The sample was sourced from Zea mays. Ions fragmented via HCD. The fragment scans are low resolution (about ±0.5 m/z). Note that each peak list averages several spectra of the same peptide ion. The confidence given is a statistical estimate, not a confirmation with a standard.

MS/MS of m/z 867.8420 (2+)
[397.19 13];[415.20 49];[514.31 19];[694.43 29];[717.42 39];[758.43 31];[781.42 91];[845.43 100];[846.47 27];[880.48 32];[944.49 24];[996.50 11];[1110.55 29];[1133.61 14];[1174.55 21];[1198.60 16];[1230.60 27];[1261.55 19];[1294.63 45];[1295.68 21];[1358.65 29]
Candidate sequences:
1) FDNPSDDVSTGM[+15.9949]M[+15.9949]MR (30%)
2) FDNPSDDVSTGM[+15.9949]MM[+15.9949]R (30%)
3) FDNPSDDVSTGMM[+15.9949]M[+15.9949]R (25%)
Interpreted peaks for the first candidate:
[397.19 13] = n/a;[415.20 49] = n/a;[514.31 19] = n/a;[694.43 29] = n/a;[717.42 39] = n/a;[758.43 31] = y6+;[781.42 91] = n/a;[845.43 100] = y7+;[846.47 27] = y7+ M+1;[880.48 32] = n/a;[944.49 24] = y8+;[996.50 11] = n/a;[1110.55 29] = n/a;[1133.61 14] = n/a;[1174.55 21] = y10+;[1198.60 16] = n/a;[1230.60 27] = n/a;[1261.55 19] = y11+;[1294.63 45] = n/a;[1295.68 21] = n/a;[1358.65 29] = y12+